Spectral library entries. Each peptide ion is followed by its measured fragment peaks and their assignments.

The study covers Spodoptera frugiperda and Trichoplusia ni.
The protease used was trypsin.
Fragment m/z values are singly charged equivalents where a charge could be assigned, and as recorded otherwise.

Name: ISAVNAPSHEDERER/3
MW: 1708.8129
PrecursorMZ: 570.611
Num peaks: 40
110.0716 29 H immonium
127.0868 12
129.1025 18
141.0658 13 internal-SA-H2O
143.1180 26
158.0924 18 y1-NH3
159.0766 14 internal-SA
173.1286 39 a2
175.1191 70 y1
183.1128 52 b2-H2O
186.0874 22 internal-NA
201.1234 27 b2
214.1186 13 internal-VN
231.0976 13
246.1562 68
251.1505 14
254.1499 50 b3-H2O
285.1556 16 internal-AVN
374.1017 12
503.2585 24
589.3058 39 y4
631.3177 17
651.3582 32
688.3359 43
748.4121 70
765.3533 18
950.4316 14
970.4354 14 y7
1057.5010 21
1137.4948 34 y9-NH3
1140.6118 52
1154.5183 100 y9
1225.5544 44 y10
1322.5748 27 y11-NH3
1339.5980 91 y11
1438.6661 43 y12
1492.6807 14 y13-NH3
1509.7028 58 y13
1578.7184 21 y14-H2O
1596.7347 98 y14
P(correct): 0.99

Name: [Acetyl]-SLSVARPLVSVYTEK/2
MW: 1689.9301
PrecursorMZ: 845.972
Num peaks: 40
120.0808 33
129.1022 72 y1-H2O
130.0862 56 y1-NH3
136.0755 94 Y immonium
141.1020 19
147.1126 92 y1
175.1188 13
213.0866 46
218.1496 15
225.1228 25 b2-H2O
240.1338 18
247.1073 23 internal-YT-H2O
258.1446 60 y2-H2O
265.1163 18 internal-YT
276.1548 38 y2
284.1238 46
312.1548 41 b3-H2O
330.1651 19 b3
339.1654 12
344.1263 12
377.2026 57 y3
411.2231 29 b4-H2O
540.2659 31 y4
656.3718 27 b6
866.5102 14 b8
937.5827 15 a9
965.5780 31 b9
1034.5990 20 b10-H2O
1035.5854 22
1052.6094 47 b10
1123.6823 54 a11
1151.6765 62 b11
1286.7463 38 a12
1314.7402 33 b12
1387.7928 21 a13
1415.7916 14 b13
1516.8336 20 a14
1544.8300 15 b14
1672.9250 17
1690.9347 100 precursor
P(correct): 0.99

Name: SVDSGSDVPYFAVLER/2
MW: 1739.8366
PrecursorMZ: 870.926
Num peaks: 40
110.0716 6
120.0809 9 F immonium
129.1024 10
136.0757 8 Y immonium
147.1129 7
157.1335 8
159.1129 33 a2
175.1191 21 y1
185.1285 10
187.1078 16 b2
203.0662 7 internal-DS
226.1187 9
234.1454 6
256.1656 6
302.1342 7 b3
329.1092 6
338.2074 7
339.2041 8
347.1199 7 internal-DSGS
409.2814 5
410.2415 9
417.2495 5 y3
434.2622 8
437.2764 10
444.1362 6
462.1476 7
479.2315 6 internal-PYFA
506.2990 9
524.3107 6
761.4336 9
994.5358 100 y8
1085.6105 53
1093.6035 18 y9
1208.6340 9 y10
1213.6665 20
1295.6686 8 y11
1312.7394 12
1352.6884 11 y12
1439.7133 6 y13
1554.7408 8 y14
P(correct): 0.99